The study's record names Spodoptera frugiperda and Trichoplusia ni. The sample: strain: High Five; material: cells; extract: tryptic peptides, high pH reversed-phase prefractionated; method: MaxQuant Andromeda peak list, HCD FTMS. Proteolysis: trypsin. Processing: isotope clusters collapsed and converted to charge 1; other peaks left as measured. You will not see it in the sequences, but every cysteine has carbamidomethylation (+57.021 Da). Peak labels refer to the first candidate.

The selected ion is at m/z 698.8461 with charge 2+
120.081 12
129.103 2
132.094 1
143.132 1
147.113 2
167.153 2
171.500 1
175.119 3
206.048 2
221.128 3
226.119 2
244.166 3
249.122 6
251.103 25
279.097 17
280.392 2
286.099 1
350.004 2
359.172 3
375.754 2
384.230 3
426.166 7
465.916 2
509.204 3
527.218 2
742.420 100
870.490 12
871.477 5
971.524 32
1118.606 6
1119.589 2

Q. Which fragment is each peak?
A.
| m/z | ion |
|---|---|
| 175.119 | y1 +R |
| 742.420 | y6 |
| 870.490 | y7 +Q |
| 971.524 | y8 +T |
| 1118.606 | y9 +F |
| 279.097 | b2 +N(+0.98)Y |
| 426.166 | b3 +F |
| 527.218 | b4 +T |
| 509.204 | b4-H2O |
| 251.103 | a2 |
| 221.128 | internal FT-CO |
| 226.119 | internal QP |
| 249.122 | internal FT |
| 120.081 | imm F |

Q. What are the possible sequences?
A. N(+0.98)YFTQPQTQLR
Confidence in the match: confident
Not ruled out: none

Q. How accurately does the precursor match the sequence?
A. The calculated value is m/z 698.8464, and the resulting error is -0.5 ppm.

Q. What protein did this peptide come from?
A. Mitochondrial genome maintenance exonuclease 1 (LOC118267920, A0A9R0EJ71, Spodoptera frugiperda), residues 237 to 247 (shared; other genes: 3).